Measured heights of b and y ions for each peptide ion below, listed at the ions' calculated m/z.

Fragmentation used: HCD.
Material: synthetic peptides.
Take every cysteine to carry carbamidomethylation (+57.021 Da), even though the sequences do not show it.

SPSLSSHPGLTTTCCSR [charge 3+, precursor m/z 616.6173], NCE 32
1289.573 , 285 y11 | 1152.514 , 9751 y10 | 1055.461 , 2201 y9 | 998.439 , 1134 y8 | 963.489 , 224 b10 | 885.355 , 3850 y7 |
880.906 , 208 y16^2 | 850.405 , 194 b9 | 837.367 , 773 b16^2 | 832.380 , 10000 y15^2 | 788.864 , 3135 y14^2 | 784.308 , 2998 y6 |
732.322 , 3779 y13^2 | 696.331 , 662 b7 | 688.806 , 872 y12^2 | 683.260 , 2695 y5 | 645.290 , 1237 y11^2 | 582.212 , 2004 y4 |
576.760 , 5220 y10^2 | 482.248 , 219 b10^2 | 472.240 , 304 b5 | 425.706 , 430 b9^2 | 422.182 , 794 y3 | 392.657 , 241 y6^2 |
385.208 , 405 b4 | 342.134 , 322 y5^2 | 272.124 , 1345 b3 | 262.151 , 247 y2 | 185.092 , 5483 b2 | 175.119 , 616 y1

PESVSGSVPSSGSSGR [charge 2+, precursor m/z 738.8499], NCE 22
1379.640 , 126 y15 | 1250.597 , 1078 y14 | 1163.565 , 403 y13 | 1064.497 , 2585 y12 | 1014.474 , 90 b11 | 977.465 , 1554 y11 |
927.442 , 195 b10 | 920.443 , 617 y10 | 840.410 , 217 b9 | 833.411 , 871 y9 | 743.357 , 2915 b8 | 734.343 , 10000 y8 |
690.323 , 186 y15^2 | 644.289 , 589 b7 | 637.290 , 261 y7 | 625.802 , 267 y14^2 | 557.257 , 192 b6 | 550.258 , 216 y6 |
532.752 , 105 y12^2 | 500.235 , 1011 b5 | 463.226 , 232 y5 | 413.203 , 1649 b4 | 406.204 , 105 y4 | 319.172 , 101 y3 |
314.135 , 1041 b3 | 232.140 , 140 y2 | 227.103 , 1390 b2 | 175.119 , 83 y1

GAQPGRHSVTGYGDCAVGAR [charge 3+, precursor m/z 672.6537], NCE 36
1312.595 , 375 y13 | 1225.563 , 490 y12 | 1126.495 , 3198 y11 | 1048.528 , 903 b11 | 1025.447 , 2979 y10 | 968.425 , 1257 y9 |
944.448 , 495 y18^2 | 890.459 , 402 b9 | 880.418 , 10000 y17^2 | 831.892 , 601 y16^2 | 805.362 , 4607 y8 | 791.391 , 823 b8 |
748.341 , 1298 y7 | 704.359 , 562 b7 | 633.314 , 5610 y6 | 473.283 , 1171 y5 | 402.246 , 1150 y4 | 396.199 , 1175 b8^2 |
352.683 , 867 b7^2 | 303.178 , 1406 y3 | 257.124 , 1129 b3 | 175.119 , 2450 y1 | 129.066 , 2598 b2

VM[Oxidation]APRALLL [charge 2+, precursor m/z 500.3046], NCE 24
900.534 , 1229 y8 | 868.507 , 4666 b8 | 755.423 , 5142 b7 | 753.498 , 10000 y7 | 682.461 , 3965 y6 | 642.339 , 313 b6 |
585.408 , 165 y5 | 571.302 , 93 b5 | 450.770 , 1353 y8^2 | 434.757 , 6265 b8^2 | 378.215 , 3223 b7^2 | 377.253 , 63 y7^2 |
358.270 , 61 y3 | 321.673 , 217 b6^2 | 318.148 , 1821 b3 | 247.111 , 4026 b2 | 245.186 , 2302 y2 | 132.102 , 2673 y1

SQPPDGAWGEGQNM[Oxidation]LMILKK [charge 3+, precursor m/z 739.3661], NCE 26
1006.579 , 214 y8 | 1001.000 , 10000 y18^2 | 952.474 , 1382 y17^2 | 903.948 , 287 y16^2 | 846.434 , 334 y15^2 | 782.405 , 91 y13^2 |
689.365 , 101 y12^2 | 596.333 , 188 y10^2 | 503.793 , 93 y8^2 | 388.292 , 63 y3 | 313.151 , 96 b3 | 275.208 , 198 y2 |
216.098 , 2313 b2 | 147.113 , 209 y1

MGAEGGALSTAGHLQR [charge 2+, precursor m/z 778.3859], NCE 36
1296.666 , 1838 y13 | 1167.623 , 7778 y12 | 1110.601 , 3740 y11 | 1053.580 , 2083 y10 | 982.543 , 7119 y9 | 869.459 , 10000 y8 |
782.427 , 3975 y7 | 681.379 , 2761 y6 | 610.342 , 3320 y5 | 584.315 , 375 y12^2 | 553.320 , 1022 y4 | 435.233 , 386 y8^2 |
416.262 , 916 y3 | 389.149 , 442 b4 | 303.178 , 1334 y2 | 260.106 , 4141 b3 | 189.069 , 4299 b2 | 175.119 , 1696 y1

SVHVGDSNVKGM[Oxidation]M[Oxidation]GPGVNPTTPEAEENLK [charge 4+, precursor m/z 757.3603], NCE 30
1262.576 , 216 b25^2 | 1228.606 , 783 y11 | 1131.553 , 342 y10 | 1049.488 , 305 b21^2 | 1030.505 , 2500 y9 | 1023.522 , 256 b10 |
998.964 , 273 b20^2 | 929.457 , 10000 y8 | 900.428 , 4626 y17^2 | 899.914 , 5957 b18^2 | 895.427 , 1340 b9 | 842.893 , 2998 b17^2 |
832.405 , 1013 y7 | 811.386 , 507 y23^3 | 798.399 , 192 y15^2 | 796.358 , 687 b8 | 793.359 , 2130 b16^2 | 775.360 , 286 b23^3 |
744.361 , 343 y21^3 | 732.346 , 478 b22^3 | 721.362 , 121 y13^2 | 716.321 , 1493 b14^2 | 711.338 , 181 y20^3 | 703.362 , 1732 y6 |
687.811 , 388 b13^2 | 682.315 , 422 b7 | 666.312 , 209 b20^3 | 632.629 , 194 b19^3 | 614.806 , 1597 y11^2 | 614.293 , 467 b12^2 |
600.279 , 148 b18^3 | 595.283 , 703 b6 | 562.264 , 396 b17^3 | 540.775 , 144 b11^2 | 529.241 , 757 b16^3 | 515.756 , 1054 y9^2 |
510.234 , 140 b15^3 | 503.282 , 584 y4 | 480.257 , 336 b5 | 477.883 , 1021 b14^3 | 465.232 , 7524 y8^2 | 458.876 , 425 b13^3 |
423.235 , 1974 b4 | 374.240 , 486 y3 | 324.167 , 3818 b3 | 260.197 , 238 y2 | 187.108 , 309 b2 | 147.113 , 645 y1

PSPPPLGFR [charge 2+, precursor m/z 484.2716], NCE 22
870.483 , 228 y8 | 783.451 , 1093 y7 | 686.398 , 533 y6 | 589.346 , 203 y5 | 589.334 , 203 b6 | 435.745 , 328 y8^2 |
392.229 , 10000 y7^2 | 379.209 , 33 y3 | 379.198 , 33 b4 | 343.703 , 280 y6^2 | 295.176 , 87 y5^2 | 282.145 , 18 b3 |
185.092 , 594 b2

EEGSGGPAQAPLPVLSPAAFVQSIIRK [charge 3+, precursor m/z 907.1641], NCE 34
1836.111 , 486 y17 | 1739.058 , 146 y16 | 1625.974 , 2445 y15 | 1528.921 , 515 y14 | 1490.749 , 139 b16 | 1429.853 , 2568 y13 |
1316.769 , 5396 y12 | 1290.632 , 604 b14 | 1229.736 , 10000 y11 | 1159.173 , 135 y23^2 | 1132.684 , 1132 y10 | 1130.662 , 243 y22^2 |
1102.152 , 390 y21^2 | 1094.511 , 2125 b12 | 1061.647 , 1584 y9 | 1018.107 , 187 y19^2 | 990.609 , 2267 y8 | 981.427 , 129 b11 |
954.077 , 1342 y18^2 | 918.559 , 1967 y17^2 | 884.374 , 2241 b10 | 870.033 , 419 y16^2 | 843.541 , 2274 y7 | 813.490 , 5757 y15^2 |
813.337 , 856 b9 | 764.964 , 163 y14^2 | 744.473 , 2815 y6 | 715.430 , 1321 y13^2 | 685.279 , 583 b8 | 658.888 , 2340 y12^2 |
616.414 , 1838 y5 | 615.372 , 4883 y11^2 | 614.242 , 161 b7 | 566.846 , 329 y10^2 | 531.327 , 632 y9^2 | 529.382 , 503 y4 |
517.189 , 516 b6 | 495.808 , 418 y8^2 | 460.167 , 197 b5 | 416.298 , 860 y3 | 403.146 , 236 b4 | 372.740 , 77 y6^2 |
316.114 , 421 b3 | 303.214 , 946 y2 | 259.092 , 960 b2 | 147.113 , 201 y1

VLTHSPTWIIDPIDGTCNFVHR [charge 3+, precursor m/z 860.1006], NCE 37
1430.648 , 1398 y12 | 1315.621 , 7749 y11 | 1263.673 , 1250 b11 | 1218.568 , 1925 y10 | 1105.484 , 10000 y9 | 1035.562 , 3162 b9 |
990.457 , 8975 y8 | 933.436 , 1506 y7 | 922.478 , 5244 b8 | 832.388 , 2488 y6 | 737.409 , 1256 b13^2 | 736.399 , 3635 b7 |
658.314 , 959 y11^2 | 558.315 , 1151 y4 | 538.298 , 7114 b5 | 467.222 , 911 y7^2 | 461.743 , 797 b8^2 | 451.266 , 1569 b4 |
411.246 , 1544 y3 | 314.207 , 2418 b3 | 312.178 , 3218 y2 | 213.160 , 1500 b2 | 175.119 , 8364 y1

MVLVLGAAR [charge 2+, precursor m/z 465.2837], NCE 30
798.520 , 1135 y8 | 699.451 , 10000 y7 | 684.411 , 191 b7 | 586.367 , 4504 y6 | 487.299 , 6753 y5 | 443.269 , 673 b4 |
374.215 , 4124 y4 | 344.200 , 3062 b3 | 317.193 , 246 y3 | 246.156 , 146 y2 | 244.153 , 72 y5^2 | 231.116 , 5439 b2 |
175.119 , 600 y1

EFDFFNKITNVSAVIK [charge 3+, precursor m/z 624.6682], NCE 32
1186.715 , 701 y11 | 1072.672 , 880 y10 | 1041.504 , 333 b8 | 944.578 , 4368 y9 | 871.977 , 996 y15^2 | 831.493 , 10000 y8 |
798.443 , 5112 y14^2 | 740.930 , 3464 y13^2 | 730.446 , 5430 y7 | 667.396 , 5522 y12^2 | 616.403 , 3296 y6 | 593.861 , 2996 y11^2 |
539.214 , 379 b4 | 536.840 , 2167 y10^2 | 517.334 , 7319 y5 | 430.302 , 1649 y4 | 392.145 , 715 b3 | 359.265 , 1488 y3 |
277.118 , 1570 b2 | 260.197 , 3909 y2 | 147.113 , 4133 y1

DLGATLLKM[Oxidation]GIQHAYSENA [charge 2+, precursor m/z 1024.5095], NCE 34
1257.687 , 1012 b12 | 1016.544 , 10000 b10 | 959.523 , 1782 b9 | 814.927 , 1377 b15^2 | 791.332 , 2067 y7 | 733.395 , 2220 b14^2 |
697.877 , 1881 b13^2 | 684.393 , 2844 b7 | 571.309 , 4500 b6 | 458.225 , 4055 b5 | 420.173 , 1091 y4 | 357.177 , 3169 b4 |
286.140 , 9409 b3 | 229.118 , 3723 b2 | 204.098 , 2316 y2